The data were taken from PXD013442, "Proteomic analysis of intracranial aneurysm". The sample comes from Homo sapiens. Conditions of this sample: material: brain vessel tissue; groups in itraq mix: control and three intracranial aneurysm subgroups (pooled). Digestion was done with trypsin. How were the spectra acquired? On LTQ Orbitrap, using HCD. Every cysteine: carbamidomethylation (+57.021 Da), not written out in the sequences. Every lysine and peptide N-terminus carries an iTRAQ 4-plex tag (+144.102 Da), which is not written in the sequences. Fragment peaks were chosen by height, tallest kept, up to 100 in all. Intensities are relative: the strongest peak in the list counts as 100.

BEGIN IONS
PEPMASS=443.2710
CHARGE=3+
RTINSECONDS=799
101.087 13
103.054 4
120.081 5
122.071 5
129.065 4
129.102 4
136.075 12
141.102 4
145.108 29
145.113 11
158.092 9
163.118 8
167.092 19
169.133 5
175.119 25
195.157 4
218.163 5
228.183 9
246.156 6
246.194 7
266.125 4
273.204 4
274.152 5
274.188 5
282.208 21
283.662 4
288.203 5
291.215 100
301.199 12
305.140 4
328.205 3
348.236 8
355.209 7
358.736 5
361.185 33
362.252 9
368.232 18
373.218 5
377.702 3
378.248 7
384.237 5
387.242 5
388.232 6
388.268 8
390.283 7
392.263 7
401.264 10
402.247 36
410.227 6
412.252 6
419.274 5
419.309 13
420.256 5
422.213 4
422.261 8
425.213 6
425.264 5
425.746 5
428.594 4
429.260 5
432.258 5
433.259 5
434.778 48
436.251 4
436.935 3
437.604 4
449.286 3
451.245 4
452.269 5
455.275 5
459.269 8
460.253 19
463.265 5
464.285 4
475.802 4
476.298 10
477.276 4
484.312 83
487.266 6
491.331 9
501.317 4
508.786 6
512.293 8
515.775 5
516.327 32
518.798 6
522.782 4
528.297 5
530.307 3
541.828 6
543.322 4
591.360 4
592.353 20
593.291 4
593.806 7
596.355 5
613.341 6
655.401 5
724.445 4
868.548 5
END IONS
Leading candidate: TDVPVRPQK [99%]
Elemental formula: C53[13C]6H102N16[15N]2O16; Calculated monoisotopic mass: 1326.7863 Da; Mass error: +3.6 ppm; Intensity explained: 42%; Cleavages seen: 6 of 8; Protein match: Inter-alpha-trypsin inhibitor heavy chain H5 (ITIH5, Q86UX2); Location: 543-551; Taxon: Homo sapiens; Precursor neutral mass: 1326.791 Da
Fragment annotation: 291.215 = y(1); 419.274 = y(2); 516.327 = y(3); 868.548 = y(6); 434.778 = y(6)++; 484.312 = y(7)++; 541.828 = y(8)++; 246.156 = b(1); 361.185 = b(2); 460.253 = b(3); 273.204 = y(1)-H2O; 274.188 = y(1)-NH3; 401.264 = y(2)-H2O; 402.247 = y(2)-NH3; 655.401 = y(4)-NH3; 328.205 = y(4)-NH3++; 475.802 = y(7)-NH3++; 218.163 = a(1); 432.258 = a(3)